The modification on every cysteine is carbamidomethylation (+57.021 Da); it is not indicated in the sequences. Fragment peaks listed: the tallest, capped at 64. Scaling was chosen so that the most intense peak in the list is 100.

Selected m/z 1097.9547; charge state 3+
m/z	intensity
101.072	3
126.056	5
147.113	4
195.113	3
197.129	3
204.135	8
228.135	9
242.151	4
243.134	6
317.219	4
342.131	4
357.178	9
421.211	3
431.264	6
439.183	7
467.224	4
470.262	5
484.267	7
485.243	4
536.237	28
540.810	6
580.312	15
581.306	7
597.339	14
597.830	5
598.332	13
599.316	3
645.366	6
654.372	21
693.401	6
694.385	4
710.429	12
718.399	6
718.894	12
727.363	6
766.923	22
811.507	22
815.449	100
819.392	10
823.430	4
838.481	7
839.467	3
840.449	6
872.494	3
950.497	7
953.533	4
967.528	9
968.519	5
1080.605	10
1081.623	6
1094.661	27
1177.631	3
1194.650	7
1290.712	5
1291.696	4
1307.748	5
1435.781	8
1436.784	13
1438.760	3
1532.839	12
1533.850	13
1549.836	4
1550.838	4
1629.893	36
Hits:
- QLQNIIQELNLEILPPPEDPSVPVALNIGK	almost certain, 99%
Modifications: none
Formula: C149H247N37O46
Matched intensity: 76%
Protein's organism: Homo sapiens
Observed mass: 3290.842 Da
Residues whose order the peaks leave open: Q1-L2, Q3-I5, P17-D19, P20-V22, P23-L26
Fragment ions: 147.113: y1, 204.135: y2, 317.219: y3, 431.264: y4, 811.507: y8, 1094.661: y11, 1435.781: y14, 718.399: y14 2+, 1532.839: y15, 766.923: y15 2+, 1629.893: y16, 815.449: y16 2+, 1291.696: y24 2+, 242.151: b2, 597.339: b5, 710.429: b6, 838.481: b7, 967.528: b8, 1080.605: b9, 1194.650: b10, 1307.748: b11, 1436.784: b12, 467.224: b4-NH3, 580.312: b5-NH3, 693.401: b6-NH3, 950.497: b8-NH3, 1177.631: b10-NH3, 1290.712: b11-NH3, 101.072: a1, 195.113: internal PP, 197.129: internal VP, 228.135: internal NI, 243.134: internal EL, 342.131: internal PED, 357.178: internal ELN, 421.211: internal PPPE, 439.183: internal PPED, 470.262: internal ELNL, 536.237: internal PPPED, 1533.850: y15 13C

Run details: Taxon: Homo sapiens. The spectra were recorded with HCD fragmentation.